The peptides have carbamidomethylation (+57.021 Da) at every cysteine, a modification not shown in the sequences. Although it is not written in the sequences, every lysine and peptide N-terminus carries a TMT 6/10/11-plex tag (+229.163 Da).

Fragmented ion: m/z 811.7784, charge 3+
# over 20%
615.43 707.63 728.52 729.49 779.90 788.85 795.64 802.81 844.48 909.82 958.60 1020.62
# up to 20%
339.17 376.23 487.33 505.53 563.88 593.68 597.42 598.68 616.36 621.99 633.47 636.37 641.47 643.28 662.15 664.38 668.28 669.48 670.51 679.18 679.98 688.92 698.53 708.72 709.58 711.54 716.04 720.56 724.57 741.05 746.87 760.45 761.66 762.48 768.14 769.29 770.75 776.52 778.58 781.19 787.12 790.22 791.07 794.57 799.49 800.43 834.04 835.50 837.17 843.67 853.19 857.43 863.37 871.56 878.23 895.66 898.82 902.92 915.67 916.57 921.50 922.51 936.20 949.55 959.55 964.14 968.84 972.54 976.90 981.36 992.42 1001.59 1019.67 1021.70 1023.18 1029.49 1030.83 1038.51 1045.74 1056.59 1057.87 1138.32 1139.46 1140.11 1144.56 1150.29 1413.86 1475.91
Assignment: no peptide assigned
Precursor neutral mass: 2432.313 Da

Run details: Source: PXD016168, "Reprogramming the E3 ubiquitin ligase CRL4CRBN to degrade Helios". Sample source (organism): Homo sapiens. Recorded for this sample: run type: fraction series; strain: Jurkat; material: cells; health: T-cell acute lymphoblastic leukemia cell line; time: 4 hours; tmt channels: vehicle (DMSO) x3, ALV1 1 µM, ALV2 1 µM; fraction: 15. Protease used: trypsin. The spectra come from Orbitrap Fusion Lumos, and fragmentation was by CID. Fragment tolerance: 0.5 m/z.